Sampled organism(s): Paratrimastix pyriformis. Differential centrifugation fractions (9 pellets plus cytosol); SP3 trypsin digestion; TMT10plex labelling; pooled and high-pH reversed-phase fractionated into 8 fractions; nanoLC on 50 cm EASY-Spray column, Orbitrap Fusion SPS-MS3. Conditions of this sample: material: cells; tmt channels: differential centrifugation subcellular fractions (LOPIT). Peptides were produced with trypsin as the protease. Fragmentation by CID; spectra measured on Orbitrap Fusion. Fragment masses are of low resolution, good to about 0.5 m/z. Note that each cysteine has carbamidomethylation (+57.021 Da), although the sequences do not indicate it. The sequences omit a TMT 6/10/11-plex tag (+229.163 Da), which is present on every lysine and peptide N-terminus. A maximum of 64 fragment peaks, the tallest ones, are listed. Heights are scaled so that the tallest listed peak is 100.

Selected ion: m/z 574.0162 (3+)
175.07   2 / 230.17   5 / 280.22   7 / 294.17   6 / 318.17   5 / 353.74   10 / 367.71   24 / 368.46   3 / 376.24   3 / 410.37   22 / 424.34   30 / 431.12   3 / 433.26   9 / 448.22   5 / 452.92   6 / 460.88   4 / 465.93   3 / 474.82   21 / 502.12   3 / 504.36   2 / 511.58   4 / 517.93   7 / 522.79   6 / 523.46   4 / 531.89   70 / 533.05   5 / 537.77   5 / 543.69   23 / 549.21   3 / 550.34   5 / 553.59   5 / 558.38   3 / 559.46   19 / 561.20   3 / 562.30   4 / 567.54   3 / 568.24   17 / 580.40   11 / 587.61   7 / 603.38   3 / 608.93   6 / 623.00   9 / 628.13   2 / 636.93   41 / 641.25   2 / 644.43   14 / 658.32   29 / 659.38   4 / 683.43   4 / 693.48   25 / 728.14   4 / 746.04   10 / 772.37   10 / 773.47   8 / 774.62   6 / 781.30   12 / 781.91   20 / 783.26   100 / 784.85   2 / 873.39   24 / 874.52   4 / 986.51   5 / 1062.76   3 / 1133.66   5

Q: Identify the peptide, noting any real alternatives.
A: KFITNPLLCR (confident)

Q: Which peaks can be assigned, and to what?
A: 175.07 (y1); 448.22 (y3); 561.20 (y4); 658.32 (y5); 772.37 (y6); 873.39 (y7); 986.51 (y8); 1133.66 (y9); 567.54 (y9^2+); 367.71 (b2^2+); 424.34 (b3^2+); 474.82 (b4^2+); 1062.76 (b5); 531.89 (b5^2+); 580.40 (b6^2+); 636.93 (b7^2+); 693.48 (b8^2+); 318.17 (y2-17); 431.12 (y3-17); 559.46 (a1); 568.24 (parent-18^3+); 659.38 (y5 M+1); 874.52 (y7 M+1)

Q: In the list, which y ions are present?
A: y1, y3, y4, y5, y6, y7, y8 and y9.

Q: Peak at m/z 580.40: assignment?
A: The m/z 580.40 peak is b6^2+, meaning the first 6 residues (KFITNP), charge 2+.

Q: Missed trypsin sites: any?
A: Yes; the enzyme missed 1, after K1.

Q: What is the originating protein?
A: 40S ribosomal protein S24 (PAPYR_10156, A0ABQ8UAR0), residues 34 to 43.